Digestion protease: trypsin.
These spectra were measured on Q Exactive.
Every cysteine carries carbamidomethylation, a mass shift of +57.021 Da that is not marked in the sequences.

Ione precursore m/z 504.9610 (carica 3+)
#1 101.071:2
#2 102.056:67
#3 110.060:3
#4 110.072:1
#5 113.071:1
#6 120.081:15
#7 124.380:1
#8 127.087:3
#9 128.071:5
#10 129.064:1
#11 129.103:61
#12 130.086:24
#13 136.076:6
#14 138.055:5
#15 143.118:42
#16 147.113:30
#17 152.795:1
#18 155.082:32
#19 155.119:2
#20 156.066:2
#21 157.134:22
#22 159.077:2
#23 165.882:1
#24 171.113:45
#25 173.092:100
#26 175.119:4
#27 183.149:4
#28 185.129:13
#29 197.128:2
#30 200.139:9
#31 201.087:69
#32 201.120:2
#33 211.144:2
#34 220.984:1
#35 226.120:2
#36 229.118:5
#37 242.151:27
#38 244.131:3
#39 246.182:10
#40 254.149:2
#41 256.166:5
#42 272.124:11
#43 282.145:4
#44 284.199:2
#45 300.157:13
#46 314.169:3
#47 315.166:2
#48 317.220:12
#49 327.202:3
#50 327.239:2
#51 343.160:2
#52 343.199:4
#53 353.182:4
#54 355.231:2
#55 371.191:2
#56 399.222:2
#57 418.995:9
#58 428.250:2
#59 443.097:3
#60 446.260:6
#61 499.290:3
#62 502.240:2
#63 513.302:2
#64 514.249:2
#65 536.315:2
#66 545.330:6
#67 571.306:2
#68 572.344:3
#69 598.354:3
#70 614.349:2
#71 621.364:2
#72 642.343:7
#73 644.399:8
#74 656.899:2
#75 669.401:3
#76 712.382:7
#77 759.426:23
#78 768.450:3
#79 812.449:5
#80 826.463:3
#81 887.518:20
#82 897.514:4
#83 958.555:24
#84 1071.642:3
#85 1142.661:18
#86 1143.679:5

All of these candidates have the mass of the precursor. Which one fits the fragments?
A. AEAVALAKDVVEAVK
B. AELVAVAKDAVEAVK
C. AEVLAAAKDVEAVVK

Answer: A (AEAVALAKDVVEAVK). Matches among the b and y ions: 14 for A, 9 for B and 10 for C.

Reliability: confident, 99%
Peak labels: 102.056 (immonium E), 129.103 (y1-H2O), 130.086 (y1-NH3), 143.118 (int(AV-CO)), 147.113 (y1), 157.134 (int(AL-CO)), 171.113 (int(AV)), 173.092 (a2), 185.129 (int(AL)), 200.139 (int(AK)), 201.087 (b2), 229.118 (int(VE)), 242.151 (int(AVA)), 244.131 (a3), 246.182 (y2), 256.166 (int(ALA)), 272.124 (b3), 282.145 (int(EAV-H2O)), 284.199 (int(VAL)), 300.157 (int(EAV)), 314.169 (int(DVV)), 315.166 (int(AKD)), 317.220 (y3), 343.199 (a4), 353.182 (b4-H2O), 371.191 (b4), 399.222 (int(VVEA)), 428.250 (y4-H2O), 446.260 (y4), 499.290 (precursor-NH3³⁺), 545.330 (y5), 644.399 (y6), 656.899 (y13²⁺), 759.426 (y7), 887.518 (y8), 958.555 (y9), 1071.642 (y10)